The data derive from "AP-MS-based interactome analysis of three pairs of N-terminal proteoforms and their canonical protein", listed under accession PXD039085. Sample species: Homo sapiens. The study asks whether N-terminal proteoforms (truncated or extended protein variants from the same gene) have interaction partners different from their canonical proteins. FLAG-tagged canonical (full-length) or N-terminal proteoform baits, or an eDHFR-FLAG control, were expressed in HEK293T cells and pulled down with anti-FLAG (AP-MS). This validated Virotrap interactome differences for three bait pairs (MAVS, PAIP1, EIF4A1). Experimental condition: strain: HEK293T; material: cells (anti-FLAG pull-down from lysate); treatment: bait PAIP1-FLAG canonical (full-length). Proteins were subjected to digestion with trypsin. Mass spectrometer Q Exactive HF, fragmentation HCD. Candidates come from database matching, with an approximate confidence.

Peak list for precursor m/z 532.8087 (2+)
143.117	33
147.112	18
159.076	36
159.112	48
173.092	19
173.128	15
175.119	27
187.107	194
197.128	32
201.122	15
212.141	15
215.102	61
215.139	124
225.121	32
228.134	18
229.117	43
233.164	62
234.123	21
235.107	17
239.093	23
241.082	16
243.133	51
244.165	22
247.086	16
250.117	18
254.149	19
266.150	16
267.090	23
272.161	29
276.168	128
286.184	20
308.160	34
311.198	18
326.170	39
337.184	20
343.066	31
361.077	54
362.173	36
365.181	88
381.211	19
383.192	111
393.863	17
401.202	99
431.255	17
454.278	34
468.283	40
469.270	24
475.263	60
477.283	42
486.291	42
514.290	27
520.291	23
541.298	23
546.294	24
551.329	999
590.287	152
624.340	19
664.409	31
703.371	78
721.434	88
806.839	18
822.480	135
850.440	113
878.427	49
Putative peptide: VDSVLFKTR, probability 0.90
PTMs: none
Formula: C48H81N13O14
Error: +0.2 ppm
Explained intensity: 45%
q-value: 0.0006
From protein: Exostosin-like 3 (EXTL3, O43909)
Order taken from the database: V1-D2, S3-V4, F6-K7
Identified fragments: {"175.119": "y1", "187.107": "a2", "215.102": "b2", "276.168": "y2", "383.192": "b4-H2O", "401.202": "b4", "486.291": "a5", "514.290": "b5", "551.329": "y4", "664.409": "y5"}
Likely co-fragmented peptide: DVFIDSGGVR, charge 2, m/z 532.77; its peaks: b3 362.173, y5 475.263, y6 590.287, y7 703.371, y8 850.440